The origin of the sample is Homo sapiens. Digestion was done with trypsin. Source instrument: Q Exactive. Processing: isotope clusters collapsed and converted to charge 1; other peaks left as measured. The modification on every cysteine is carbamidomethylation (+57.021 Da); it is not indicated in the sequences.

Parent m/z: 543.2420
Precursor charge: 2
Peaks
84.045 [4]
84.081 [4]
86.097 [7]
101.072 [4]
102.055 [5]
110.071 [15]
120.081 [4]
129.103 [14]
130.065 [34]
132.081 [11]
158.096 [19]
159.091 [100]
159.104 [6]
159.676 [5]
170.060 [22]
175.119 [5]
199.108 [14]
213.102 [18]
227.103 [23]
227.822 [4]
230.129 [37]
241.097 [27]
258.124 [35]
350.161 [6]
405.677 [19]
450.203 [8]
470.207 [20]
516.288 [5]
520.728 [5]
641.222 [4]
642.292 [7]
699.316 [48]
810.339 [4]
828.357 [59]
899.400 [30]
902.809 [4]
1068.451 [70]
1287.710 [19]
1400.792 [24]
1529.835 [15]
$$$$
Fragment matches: 642.292 [y6] | 699.316 [y7 +G] | 350.161 [y7²⁺] | 828.357 [y8 +E] | 899.400 [y9 +A] | 450.203 [y9²⁺] | 258.124 [b2 +WA] | 810.339 [y8-H2O] | 405.677 [y8-H2O²⁺] | 230.129 [a2] | 84.045 [immonium E-H2O] | 102.055 [immonium E] | 110.071 [immonium H] | 159.091 [immonium W]
Rank 1: WAEGGGHSRE 0.90
Mods: none | Calculated mass: 1084.4686 Da | Explained intensity: 49% | Cleavages seen: 4 of 9 | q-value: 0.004 | Source protein: Secretogranin-1 (CHGB, P05060) | Location: 123-132 | Termini: one end was not made by the enzyme | Order taken from the database: G5-E10